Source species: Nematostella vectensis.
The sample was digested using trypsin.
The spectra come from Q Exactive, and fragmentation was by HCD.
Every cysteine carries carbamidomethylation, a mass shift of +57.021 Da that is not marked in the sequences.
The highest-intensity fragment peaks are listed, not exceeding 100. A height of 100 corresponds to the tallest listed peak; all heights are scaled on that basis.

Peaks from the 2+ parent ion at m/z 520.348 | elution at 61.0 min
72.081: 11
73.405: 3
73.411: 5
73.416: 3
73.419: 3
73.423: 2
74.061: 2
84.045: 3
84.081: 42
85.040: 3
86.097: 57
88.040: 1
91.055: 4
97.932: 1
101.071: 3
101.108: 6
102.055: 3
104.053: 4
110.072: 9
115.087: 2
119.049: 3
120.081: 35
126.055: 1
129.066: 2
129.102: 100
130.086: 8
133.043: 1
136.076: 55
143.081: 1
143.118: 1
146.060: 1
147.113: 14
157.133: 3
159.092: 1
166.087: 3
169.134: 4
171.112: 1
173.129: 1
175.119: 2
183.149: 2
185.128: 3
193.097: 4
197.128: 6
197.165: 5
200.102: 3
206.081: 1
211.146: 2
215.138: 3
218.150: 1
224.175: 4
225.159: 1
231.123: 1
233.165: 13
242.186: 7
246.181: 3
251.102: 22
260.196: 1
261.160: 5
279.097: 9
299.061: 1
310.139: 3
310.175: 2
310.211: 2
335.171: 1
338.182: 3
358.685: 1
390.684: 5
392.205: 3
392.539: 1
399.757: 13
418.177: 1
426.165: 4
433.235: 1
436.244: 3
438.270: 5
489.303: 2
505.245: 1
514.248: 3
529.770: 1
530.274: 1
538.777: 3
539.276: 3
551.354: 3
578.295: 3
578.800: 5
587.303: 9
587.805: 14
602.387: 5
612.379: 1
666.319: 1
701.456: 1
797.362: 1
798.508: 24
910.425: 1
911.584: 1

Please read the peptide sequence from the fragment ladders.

The uncharged mass of the precursor at m/z 520.348 (2+) is 1038.681 Da.

y ladder, starting at 19.018 for water plus a proton, read from the C-terminus:
y1 147.113: +128.095 = K
y? 489.303: +342.190 = tentatively R + W, order unknown
y? 602.387: +113.084 = L/I
y? 701.456: +99.069 = V
y? 798.508: +97.052 = P
y? 911.584: +113.076 = L/I
From: last y ion; to: whole peptide (MH+); difference: 128.10 = K

The steps fix KLPVL(342.190 Da)K, where a mass stands for residues that they leave open. Mass does not tell L from I, so L stands for either.

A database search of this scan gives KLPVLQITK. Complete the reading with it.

The gap of 342.190 is QIT, calculated 342.190.
Calculated mass 1038.680 Da; observed 1038.681 Da.

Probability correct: 98%
Ion assignments: y1 147.113, y4 489.303, y5 602.387, y6 701.456, y7 798.508, y7^2+ 399.757, y8 911.584, b2 242.186, y1-18 129.102, y1-17 130.086, b2-18 224.175, b2-17 225.159, b4-17^2+ 211.146, a1 101.108, int LPV 310.211, int PVLQ 438.270, int PVLQI 551.354, immonium V 72.081, immonium T 74.061, immonium Q-17 84.045, immonium K-17 84.081, immonium L/I 86.097, immonium Q 101.071